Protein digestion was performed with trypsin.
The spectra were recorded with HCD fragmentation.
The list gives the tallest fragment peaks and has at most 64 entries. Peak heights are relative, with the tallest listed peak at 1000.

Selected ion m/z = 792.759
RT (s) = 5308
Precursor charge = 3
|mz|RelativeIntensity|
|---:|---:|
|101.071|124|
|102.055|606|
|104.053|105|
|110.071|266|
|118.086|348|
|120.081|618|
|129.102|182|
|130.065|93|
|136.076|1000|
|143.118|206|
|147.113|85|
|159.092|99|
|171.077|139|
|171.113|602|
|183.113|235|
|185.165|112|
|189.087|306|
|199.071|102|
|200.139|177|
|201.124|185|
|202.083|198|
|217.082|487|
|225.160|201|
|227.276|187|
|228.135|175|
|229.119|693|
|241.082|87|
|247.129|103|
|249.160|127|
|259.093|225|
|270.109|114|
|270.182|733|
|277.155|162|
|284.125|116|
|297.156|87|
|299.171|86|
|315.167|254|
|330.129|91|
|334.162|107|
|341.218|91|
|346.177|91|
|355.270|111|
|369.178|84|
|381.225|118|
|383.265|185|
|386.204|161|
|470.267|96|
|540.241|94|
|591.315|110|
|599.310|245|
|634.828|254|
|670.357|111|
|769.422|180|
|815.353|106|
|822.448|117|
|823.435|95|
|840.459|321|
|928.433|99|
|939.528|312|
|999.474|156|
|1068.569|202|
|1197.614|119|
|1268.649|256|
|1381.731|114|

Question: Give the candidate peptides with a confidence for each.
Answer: VAVIGGGNTAVEEALYLSNIASEV, 90%

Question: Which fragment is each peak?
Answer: {"E immonium": 102.055, "y1": 118.086, "Y immonium": 136.076, "a2": 143.118, "b2": 171.113, "int. LS-H2O": 183.113, "int. SE-CO": 189.087, "int. SE-H2O": 199.071, "int. NI-CO": 200.139, "int. LS": 201.124, "int. SN": 202.083, "int. SE": 217.082, "int. NI": 228.135, "y2-H2O": 229.119, "int. EE-H2O": 241.082, "y2": 247.129, "int. LY-CO": 249.160, "int. EE": 259.093, "b3": 270.182, "int. LY": 277.155, "int. LSN-H2O": 297.156, "int. NIA": 299.171, "int. LSN": 315.167, "int. EEA": 330.129, "y3": 334.162, "int. AVIG": 341.218, "a4": 355.270, "b4": 383.265, "int. NTAV": 386.204, "b9": 769.422, "b10-H2O": 822.448, "b10-NH3": 823.435, "b10": 840.459, "b11": 939.528, "b12": 1068.569, "b13": 1197.614, "b14": 1268.649, "b15": 1381.731}

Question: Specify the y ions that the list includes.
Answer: y1, y2 and y3.

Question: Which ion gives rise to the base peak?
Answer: The peak at m/z 136.076 is Y immonium: the immonium ion of tyrosine.

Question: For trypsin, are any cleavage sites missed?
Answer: No missed sites.

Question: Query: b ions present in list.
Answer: b2, b3, b4, b9, b10, b11, b12, b13, b14 and b15.